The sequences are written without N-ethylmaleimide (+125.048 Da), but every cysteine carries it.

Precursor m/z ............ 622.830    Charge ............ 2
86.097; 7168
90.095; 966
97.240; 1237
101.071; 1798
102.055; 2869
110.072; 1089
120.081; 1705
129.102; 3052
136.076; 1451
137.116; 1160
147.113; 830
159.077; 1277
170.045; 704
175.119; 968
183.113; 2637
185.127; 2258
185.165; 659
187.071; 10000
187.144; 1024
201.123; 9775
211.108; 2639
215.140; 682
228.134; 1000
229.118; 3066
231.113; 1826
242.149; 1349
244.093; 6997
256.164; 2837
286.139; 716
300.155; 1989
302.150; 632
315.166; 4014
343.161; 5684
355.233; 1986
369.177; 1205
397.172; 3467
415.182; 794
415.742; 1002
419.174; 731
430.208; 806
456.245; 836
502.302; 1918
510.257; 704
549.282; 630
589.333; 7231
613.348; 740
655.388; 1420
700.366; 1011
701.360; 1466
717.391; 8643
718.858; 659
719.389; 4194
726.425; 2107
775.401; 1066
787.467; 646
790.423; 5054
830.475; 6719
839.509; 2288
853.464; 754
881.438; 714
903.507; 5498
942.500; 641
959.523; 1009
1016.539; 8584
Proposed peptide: EVGELQSFVAR(+10.01) (confident, 99%)
Modified residues: a heavy SILAC label on R11 | Chemical formula: C48[13C]6H87N11[15N]4O18 | Monoisotopic mass: 1243.6436 Da | Intensity explained: 58% | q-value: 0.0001 | Protein match: Replication protein A 70 kDa DNA-binding subunit (RPA1, Q24492) | Protein positions: 309-319 | Organism: Drosophila melanogaster | Precursor neutral mass: 1243.645 Da | Residues whose order the peaks leave open: E1-V2
Assignments: [(187.071, "internal GE"), (201.123, "a2"), (717.391, "y6"), (1016.539, "y9"), (589.333, "y5"), (86.097, "Imm-L/I"), (830.475, "y7"), (397.172, "b4-H2O"), (229.118, "b2"), (102.055, "a1"), (256.164, "y2"), (211.108, "b2-H2O"), (185.127, "y1"), (300.155, "internal GEL"), (355.233, "y3"), (502.302, "y4"), (101.071, "Imm-Q"), (120.081, "Imm-F"), (242.149, "internal LQ"), (159.077, "internal GE-CO"), (700.366, "y6-NH3"), (959.523, "y8"), (415.742, "y7++"), (415.182, "b4"), (286.139, "b3"), (510.257, "b5-H2O"), (942.500, "y8-NH3")]

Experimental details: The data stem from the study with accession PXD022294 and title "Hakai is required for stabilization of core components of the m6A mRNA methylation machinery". The sample is from Drosophila melanogaster. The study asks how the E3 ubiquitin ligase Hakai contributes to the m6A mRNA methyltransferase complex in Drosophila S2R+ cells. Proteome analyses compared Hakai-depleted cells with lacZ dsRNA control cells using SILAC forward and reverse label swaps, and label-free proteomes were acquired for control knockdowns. Sample conditions: strain: S2R+; material: cells; silac mix: Hakai knockdown (heavy) vs lacZ control knockdown (light), forward. Proteins were proteolysed with trypsin. Data were collected with HCD fragmentation on Q Exactive Plus.